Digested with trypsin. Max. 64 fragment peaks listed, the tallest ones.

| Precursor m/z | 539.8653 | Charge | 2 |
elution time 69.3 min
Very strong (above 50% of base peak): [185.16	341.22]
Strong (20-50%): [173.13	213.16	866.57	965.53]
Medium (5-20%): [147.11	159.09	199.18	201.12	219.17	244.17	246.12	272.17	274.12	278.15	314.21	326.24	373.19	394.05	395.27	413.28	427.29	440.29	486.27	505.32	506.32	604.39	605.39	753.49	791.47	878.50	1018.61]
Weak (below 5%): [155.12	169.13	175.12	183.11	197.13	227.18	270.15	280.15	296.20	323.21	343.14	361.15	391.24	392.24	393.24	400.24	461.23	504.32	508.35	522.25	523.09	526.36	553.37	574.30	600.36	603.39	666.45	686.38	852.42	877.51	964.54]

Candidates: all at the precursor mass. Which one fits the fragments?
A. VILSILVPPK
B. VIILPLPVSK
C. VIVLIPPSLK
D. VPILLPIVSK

Option A.

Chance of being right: 0.99
Ions assigned: 147.11 y1; 169.13 internal VP-CO; 173.13 internal LS-CO; 183.11 internal LS-H2O; 185.16 a2; 197.13 internal VP; 199.18 internal IL-CO; 201.12 internal LS; 213.16 b2; 227.18 internal IL; 244.17 y2; 296.20 internal ILS-H2O; 314.21 internal ILS; 323.21 y3-H2O; 326.24 b3; 341.22 y3; 395.27 b4-H2O; 413.28 b4; 427.29 internal ILSI; 440.29 y4; 508.35 b5-H2O; 526.36 b5; 553.37 y5; 666.45 y6; 753.49 y7; 866.57 y8